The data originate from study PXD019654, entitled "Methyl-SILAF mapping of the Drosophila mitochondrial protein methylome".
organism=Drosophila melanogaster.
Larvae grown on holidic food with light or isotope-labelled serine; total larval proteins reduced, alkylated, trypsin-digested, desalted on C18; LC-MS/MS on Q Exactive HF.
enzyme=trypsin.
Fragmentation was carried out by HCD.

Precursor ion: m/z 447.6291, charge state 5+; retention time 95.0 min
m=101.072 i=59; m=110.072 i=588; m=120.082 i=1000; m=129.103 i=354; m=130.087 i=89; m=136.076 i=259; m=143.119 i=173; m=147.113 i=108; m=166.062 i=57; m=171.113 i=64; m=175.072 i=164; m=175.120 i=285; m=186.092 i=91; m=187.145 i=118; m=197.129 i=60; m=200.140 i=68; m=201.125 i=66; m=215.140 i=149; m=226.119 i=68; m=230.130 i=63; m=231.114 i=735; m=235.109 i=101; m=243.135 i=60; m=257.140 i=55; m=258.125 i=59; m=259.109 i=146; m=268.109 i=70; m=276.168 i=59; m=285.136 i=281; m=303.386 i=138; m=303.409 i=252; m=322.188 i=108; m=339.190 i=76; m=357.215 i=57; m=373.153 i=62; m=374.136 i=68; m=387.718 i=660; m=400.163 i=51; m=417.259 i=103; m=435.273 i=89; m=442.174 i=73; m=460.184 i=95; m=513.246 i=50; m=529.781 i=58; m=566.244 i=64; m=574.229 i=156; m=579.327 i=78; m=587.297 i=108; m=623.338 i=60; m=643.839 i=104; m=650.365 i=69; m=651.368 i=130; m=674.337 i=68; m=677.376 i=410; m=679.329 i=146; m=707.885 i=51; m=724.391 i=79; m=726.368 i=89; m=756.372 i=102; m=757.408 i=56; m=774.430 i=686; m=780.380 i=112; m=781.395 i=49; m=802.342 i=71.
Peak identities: 175.120 y1, 417.259 y3, 677.376 y5, 339.190 y5 2+, 774.430 y6, 387.718 y6 2+, 529.781 y8 2+, 587.297 y9 2+, 643.839 y10 2+, 707.885 y11 2+, 757.408 y6-NH3, 258.125 b2-H2O, 259.109 b2-NH3, 373.153 b3-H2O, 374.136 b3-NH3, 460.184 b4-H2O, 574.229 b5-H2O, 802.342 b7-H2O, 101.072 a1, 257.140 int(FH-CO), 285.136 int(FH), 357.215 int(IDK), 400.163 int(DFH), 513.246 int(LDFH), 110.072 H immonium, 120.082 F immonium, 136.076 Y immonium
Sequence: QFDSNIDKLDFHPPYNKR, probability 90%
Modifications: none; Elemental formula: C101H148N28O30; Error: +7.8 ppm; Cleavages seen: 8 of 17; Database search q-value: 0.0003; Measured neutral mass: 2233.109 Da